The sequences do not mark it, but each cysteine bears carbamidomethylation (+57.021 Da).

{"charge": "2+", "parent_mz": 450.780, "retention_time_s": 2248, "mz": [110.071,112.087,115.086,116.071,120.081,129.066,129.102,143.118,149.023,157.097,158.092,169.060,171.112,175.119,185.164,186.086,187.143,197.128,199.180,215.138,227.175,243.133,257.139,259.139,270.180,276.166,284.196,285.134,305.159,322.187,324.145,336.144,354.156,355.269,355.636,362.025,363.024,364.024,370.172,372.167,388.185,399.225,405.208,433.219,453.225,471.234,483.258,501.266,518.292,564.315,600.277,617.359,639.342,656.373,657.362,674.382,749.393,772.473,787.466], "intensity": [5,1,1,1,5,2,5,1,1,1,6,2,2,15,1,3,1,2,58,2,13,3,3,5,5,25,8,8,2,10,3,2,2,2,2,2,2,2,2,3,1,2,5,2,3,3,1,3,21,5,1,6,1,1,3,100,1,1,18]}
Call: LLGVLETR, probability 0.99
Calculated monoisotopic mass: 899.5440 Da | Neutral mass: 899.545 Da
Peaks accounted for: 112.087 Imm-R-17; 129.102 int GV-28; 143.118 int LG-28; 157.097 int GV; 158.092 y1-17; 171.112 int LG; 175.119 y1; 199.180 a2; 215.138 int LE-28; 227.175 b2; 243.133 int LE; 259.139 y2-17; 270.180 int LGV; 276.166 y2; 284.196 b3; 388.185 y3-17; 399.225 int GVLE; 405.208 y3; 501.266 y4-17; 518.292 y4; 617.359 y5; 656.373 y6-18; 674.382 y6; 787.466 y7

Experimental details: Cleavage enzyme: trypsin. These are HCD spectra acquired on Q Exactive.